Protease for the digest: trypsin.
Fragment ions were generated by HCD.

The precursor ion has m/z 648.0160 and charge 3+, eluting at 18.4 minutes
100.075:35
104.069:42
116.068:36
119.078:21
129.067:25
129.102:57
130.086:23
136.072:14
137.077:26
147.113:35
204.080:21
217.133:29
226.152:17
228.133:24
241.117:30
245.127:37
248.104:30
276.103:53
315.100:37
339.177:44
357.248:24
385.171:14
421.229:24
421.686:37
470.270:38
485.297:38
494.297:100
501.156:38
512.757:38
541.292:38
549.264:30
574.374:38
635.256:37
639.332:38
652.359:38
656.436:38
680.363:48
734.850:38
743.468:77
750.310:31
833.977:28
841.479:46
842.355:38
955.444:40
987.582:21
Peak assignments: 147.113 [y1 +K]; 357.248 [y3 +PL]; 656.436 [y6 +TVV]; 743.468 [y7 +S]; 987.582 [y9 +PF]; 494.297 [y9 2+]; 833.977 [y15 2+]; 276.103 [b2 +TC[+71.0371]]; 842.355 [b7]; 421.686 [b7 2+]; 955.444 [b8 +L]; 129.102 [y1-H2O]; 130.086 [y1-NH3]; 485.297 [y9-H2O 2+]; 734.850 [b13-H2O 2+]; 248.104 [a2]; 680.363 [int(PKPDEL)]
Top candidate: TC[+71.0371]PKPDELPFSTVVPLK
Probability correct: 40%
Measured neutral mass: 1941.026 Da